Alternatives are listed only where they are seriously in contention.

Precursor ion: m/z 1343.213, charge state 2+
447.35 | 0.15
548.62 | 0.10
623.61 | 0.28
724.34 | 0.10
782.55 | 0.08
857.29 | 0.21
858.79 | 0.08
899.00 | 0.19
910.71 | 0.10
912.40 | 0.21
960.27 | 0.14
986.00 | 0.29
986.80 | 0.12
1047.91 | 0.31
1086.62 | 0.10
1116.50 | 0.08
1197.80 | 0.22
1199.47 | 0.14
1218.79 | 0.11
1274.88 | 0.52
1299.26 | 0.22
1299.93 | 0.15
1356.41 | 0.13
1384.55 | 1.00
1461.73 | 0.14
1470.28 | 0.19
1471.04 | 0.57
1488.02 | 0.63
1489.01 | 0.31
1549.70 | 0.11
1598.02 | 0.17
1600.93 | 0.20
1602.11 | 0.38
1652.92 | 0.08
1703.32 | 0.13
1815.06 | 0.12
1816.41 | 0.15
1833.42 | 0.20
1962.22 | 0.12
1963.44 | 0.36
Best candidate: DIVQNHLVQILTLLTMETPTTFSA
Confidence: 90%
Mods: none | Intensity explained: 30% | Bond coverage: 5 of 23 | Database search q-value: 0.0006 | Source protein: Glucose-6-phosphate 1-dehydrogenase (zwf1, O00091) | Protein's organism: Schizosaccharomyces pombe | Measured neutral mass: 2684.411 Da | Stretches of unproven order: D1-Q9, I10-L13, L14-M16, P19-A24
Annotated peaks:
447.35 | 0.15 "n/a"
548.62 | 0.10 "n/a"
623.61 | 0.28 "y6"
724.34 | 0.10 "y7"
782.55 | 0.08 "n/a"
857.29 | 0.21 "n/a"
858.79 | 0.08 "n/a"
899.00 | 0.19 "n/a"
910.71 | 0.10 "n/a"
912.40 | 0.21 "n/a"
960.27 | 0.14 "n/a"
986.00 | 0.29 "n/a"
986.80 | 0.12 "n/a"
1047.91 | 0.31 "b9"
1086.62 | 0.10 "n/a"
1116.50 | 0.08 "n/a"
1197.80 | 0.22 "n/a"
1199.47 | 0.14 "n/a"
1218.79 | 0.11 "n/a"
1274.88 | 0.52 "n/a"
1299.26 | 0.22 "n/a"
1299.93 | 0.15 "n/a"
1356.41 | 0.13 "n/a"
1384.55 | 1.00 "n/a"
1461.73 | 0.14 "n/a"
1470.28 | 0.19 "b13-H2O"
1471.04 | 0.57 "b13-NH3"
1488.02 | 0.63 "b13"
1489.01 | 0.31 "b13 isotope"
1549.70 | 0.11 "n/a"
1598.02 | 0.17 "n/a"
1600.93 | 0.20 "n/a"
1602.11 | 0.38 "n/a"
1652.92 | 0.08 "n/a"
1703.32 | 0.13 "n/a"
1815.06 | 0.12 "n/a"
1816.41 | 0.15 "n/a"
1833.42 | 0.20 "b16"
1962.22 | 0.12 "b17 or y18-NH3"
1963.44 | 0.36 "n/a"

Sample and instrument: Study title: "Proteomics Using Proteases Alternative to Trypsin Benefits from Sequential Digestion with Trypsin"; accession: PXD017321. The biological material was derived from Schizosaccharomyces pombe OY26. Sample conditions: strain: oy26; material: whole cell lysate; extract: in-gel digest with AspN. The digest was prepared with Asp-N. The mass spectrometer used was LTQ Orbitrap Elite, with CID as the fragmentation method. Fragment tolerance: 0.5 m/z.